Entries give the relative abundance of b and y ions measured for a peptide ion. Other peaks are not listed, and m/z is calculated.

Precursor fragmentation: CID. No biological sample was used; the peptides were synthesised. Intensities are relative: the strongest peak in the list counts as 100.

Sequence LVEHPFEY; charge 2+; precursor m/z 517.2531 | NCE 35
182.081, 53% <y1>;
213.160, 18% <b2>;
311.124, 4% <y2>;
342.202, 3% <b3>;
346.656, 1% <y5^2>;
362.195, 2% <b6^2>;
411.177, 2% <y6^2>;
426.716, 42% <b7^2>;
458.192, 2% <y3>;
460.711, 3% <y7^2>;
479.261, 24% <b4>;
555.245, 21% <y4>;
576.314, 1% <b5>;
692.304, 6% <y5>;
723.382, 21% <b6>;
821.346, 51% <y6>;
852.425, 100% <b7>;
920.415, 4% <y7>

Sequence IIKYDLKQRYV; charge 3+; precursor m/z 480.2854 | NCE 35
227.175, 3% <b2>;
347.206, 6% <y5^2>;
403.748, 100% <y6^2>;
437.251, 3% <y3>;
437.773, 2% <b7^2>;
461.261, 1% <y7^2>;
542.793, 11% <y8^2>;
565.309, 15% <y4>;
606.840, 52% <y9^2>;
633.361, 35% <b5>;
661.385, 1% <b10^2>;
663.382, 22% <y10^2>;
746.445, 2% <b6>;
806.488, 1% <y6>

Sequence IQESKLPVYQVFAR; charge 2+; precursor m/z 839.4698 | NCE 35
242.150, 1% <b2>;
371.193, 4% <b3>;
393.224, 2% <y3>;
458.225, 4% <b4>;
492.293, 2% <y4>;
586.320, 7% <b5>;
610.861, 1% <y10^2>;
620.352, 2% <y5>;
654.377, 6% <y11^2>;
699.404, 30% <b6>;
718.898, 7% <y12^2>;
783.415, 9% <y6>;
882.483, 1% <y7>;
895.525, 2% <b8>;
979.536, 100% <y8>;
1058.588, 1% <b9>;
1092.620, 32% <y9>;
1220.715, 5% <y10>;
1285.715, 1% <b11>;
1307.747, 7% <y11>;
1436.790, 5% <y12>

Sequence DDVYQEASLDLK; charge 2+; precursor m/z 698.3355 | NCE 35
231.061, 4% <b2>;
260.197, 12% <y2>;
330.130, 34% <b3>;
375.224, 36% <y3>;
452.243, 1% <y8^2>;
488.308, 19% <y4>;
493.193, 22% <b4>;
533.774, 12% <y9^2>;
575.340, 50% <y5>;
583.309, 21% <y10^2>;
621.251, 24% <b5>;
640.822, 2% <y11^2>;
646.377, 42% <y6>;
750.294, 27% <b6>;
775.420, 60% <y7>;
821.331, 30% <b7>;
903.478, 67% <y8>;
908.363, 16% <b8>;
1021.447, 21% <b9>;
1066.542, 100% <y9>;
1136.474, 14% <b10>;
1165.610, 6% <y10>;
1249.558, 17% <b11>

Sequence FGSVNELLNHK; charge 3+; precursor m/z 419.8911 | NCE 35
147.113, 1% <y1>;
205.097, 14% <b2>;
256.153, 3% <y4^2>;
284.172, 1% <y2>;
292.129, 3% <b3>;
312.695, 12% <y5^2>;
377.216, 3% <y6^2>;
391.198, 3% <b4>;
398.215, 10% <y3>;
434.238, 6% <y7^2>;
483.772, 12% <y8^2>;
505.241, 3% <b5>;
511.299, 55% <y4>;
527.288, 59% <y9^2>;
555.799, 100% <y10^2>;
556.280, 73% <b10^2>;
624.383, 5% <y5>;
634.283, 8% <b6>;
747.367, 1% <b7>;
753.425, 1% <y6>;
867.468, 1% <y7>

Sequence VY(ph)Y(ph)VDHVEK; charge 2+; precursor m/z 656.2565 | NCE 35
256.645, 1% <y4^2>;
276.155, 12% <y2>;
314.158, 3% <y5^2>;
343.105, 70% <b2>;
363.693, 3% <y6^2>;
375.224, 21% <y3>;
469.148, 16% <b6^2>;
485.208, 8% <y7^2>;
512.283, 78% <y4>;
518.682, 15% <b7^2>;
583.204, 64% <b8^2>;
586.135, 86% <b3>;
606.722, 100% <y8^2>;
627.310, 75% <y5>;
685.203, 19% <b4>;
726.378, 39% <y6>;
800.230, 51% <b5>;
937.289, 36% <b6>;
969.408, 85% <y7>;
1036.358, 39% <b7>;
1165.400, 79% <b8>;
1212.437, 9% <y8>

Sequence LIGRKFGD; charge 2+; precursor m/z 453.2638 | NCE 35
191.066, 3% <y2>;
227.175, 11% <b2>;
233.618, 1% <y4^2>;
311.669, 1% <y5^2>;
338.135, 7% <y3>;
340.180, 22% <y6^2>;
358.234, 30% <b6^2>;
386.745, 21% <b7^2>;
396.722, 48% <y7^2>;
440.298, 5% <b4>;
466.230, 4% <y4>;
568.393, 14% <b5>;
622.331, 4% <y5>;
679.352, 100% <y6>;
715.461, 4% <b6>;
772.483, 3% <b7>;
792.436, 6% <y7>

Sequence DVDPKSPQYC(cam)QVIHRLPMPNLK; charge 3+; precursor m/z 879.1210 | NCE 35
471.293, 11% <y4>;
553.319, 4% <y9^2>;
642.309, 7% <b6>;
699.386, 11% <y6>;
709.324, 4% <b12^2>;
812.470, 7% <y7>;
834.396, 4% <b14^2>;
867.421, 4% <b8>;
912.446, 7% <b15^2>;
968.571, 14% <y8>;
997.527, 100% <y16^2>;
1041.043, 96% <y17^2>;
1083.035, 14% <b18^2>;
1105.090, 11% <y18^2>;
1105.630, 14% <y9>;
1153.617, 25% <y19^2>;
1218.714, 4% <y10>

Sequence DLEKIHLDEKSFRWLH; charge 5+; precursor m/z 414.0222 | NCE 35
156.077, 2% <y1>;
229.118, 3% <b2>;
325.184, 2% <y7^3>;
368.703, 72% <b6^2>;
423.224, 3% <y6^2>;
425.245, 2% <b7^2>;
444.235, 3% <y10^3>;
482.759, 100% <b8^2>;
489.921, 2% <y11^3>;
527.616, 1% <y12^3>;
736.399, 2% <b6>

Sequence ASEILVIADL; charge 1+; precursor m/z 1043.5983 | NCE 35
401.203, 2% <b4>;
514.287, 9% <b5>;
530.318, 4% <y5>;
613.356, 63% <b6>;
643.403, 6% <y6>;
726.440, 75% <b7>;
756.487, 3% <y7>;
797.477, 76% <b8>;
885.529, 5% <y8>;
912.504, 100% <b9>;
972.561, 7% <y9>

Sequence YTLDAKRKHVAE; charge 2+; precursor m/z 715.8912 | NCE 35
265.118, 4% <b2>;
318.166, 2% <y3>;
346.684, 2% <b6^2>;
455.225, 15% <y4>;
469.780, 16% <y8^2>;
488.782, 2% <b8^2>;
493.229, 9% <b4>;
527.294, 9% <y9^2>;
557.312, 7% <b9^2>;
564.266, 2% <b5>;
583.320, 28% <y5>;
606.846, 100% <b10^2>;
634.359, 11% <y11^2>;
642.365, 85% <b11^2>;
692.361, 3% <b6>;
739.421, 11% <y6>;
848.462, 7% <b7>;
867.516, 11% <y7>;
938.553, 26% <y8>;
976.557, 43% <b8>;
1053.580, 9% <y9>;
1113.616, 5% <b9>;
1166.664, 4% <y10>